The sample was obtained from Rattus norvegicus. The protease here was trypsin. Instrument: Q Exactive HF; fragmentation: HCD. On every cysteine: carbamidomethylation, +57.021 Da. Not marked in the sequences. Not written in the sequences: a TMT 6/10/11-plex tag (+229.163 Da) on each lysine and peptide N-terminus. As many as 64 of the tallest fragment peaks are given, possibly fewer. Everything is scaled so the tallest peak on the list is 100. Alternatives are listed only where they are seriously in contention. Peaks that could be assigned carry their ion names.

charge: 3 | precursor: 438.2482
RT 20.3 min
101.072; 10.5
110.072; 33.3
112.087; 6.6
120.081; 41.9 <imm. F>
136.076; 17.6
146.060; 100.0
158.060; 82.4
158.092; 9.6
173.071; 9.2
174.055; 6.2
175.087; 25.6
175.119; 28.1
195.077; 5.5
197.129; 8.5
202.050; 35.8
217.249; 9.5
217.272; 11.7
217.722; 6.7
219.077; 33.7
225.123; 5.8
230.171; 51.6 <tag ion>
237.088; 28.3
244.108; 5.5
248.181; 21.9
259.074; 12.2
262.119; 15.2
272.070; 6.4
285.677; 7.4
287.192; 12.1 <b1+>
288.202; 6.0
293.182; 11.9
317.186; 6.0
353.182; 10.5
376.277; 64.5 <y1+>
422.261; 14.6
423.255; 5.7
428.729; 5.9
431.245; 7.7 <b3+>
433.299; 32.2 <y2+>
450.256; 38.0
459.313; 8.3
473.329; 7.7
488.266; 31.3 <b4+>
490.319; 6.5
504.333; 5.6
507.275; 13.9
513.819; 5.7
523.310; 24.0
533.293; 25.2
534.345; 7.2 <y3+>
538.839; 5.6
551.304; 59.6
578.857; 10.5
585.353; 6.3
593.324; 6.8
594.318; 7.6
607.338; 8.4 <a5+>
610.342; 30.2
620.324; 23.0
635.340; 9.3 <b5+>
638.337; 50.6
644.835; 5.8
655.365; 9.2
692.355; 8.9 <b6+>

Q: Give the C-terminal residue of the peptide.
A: K = lysine.

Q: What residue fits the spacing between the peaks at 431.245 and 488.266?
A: Gap: 57.021 | Match: glycine (G) | Residue mass: 57.021

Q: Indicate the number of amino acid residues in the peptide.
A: 10 amino acid residues.

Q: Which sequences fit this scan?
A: GSGGFGSTGK
Confidence: 0.99

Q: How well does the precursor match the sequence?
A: Against the calculated m/z of 438.2469, the error is +3.0 ppm.

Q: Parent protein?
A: Deoxyuridine 5'-triphosphate nucleotidohydrolase (Dut, P70583), residues 195 to 204.

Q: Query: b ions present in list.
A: b1, b3, b4, b5 and b6.

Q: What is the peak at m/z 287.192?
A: What appears at m/z 287.192 is b1+, namely the first residue (G), charge 1+.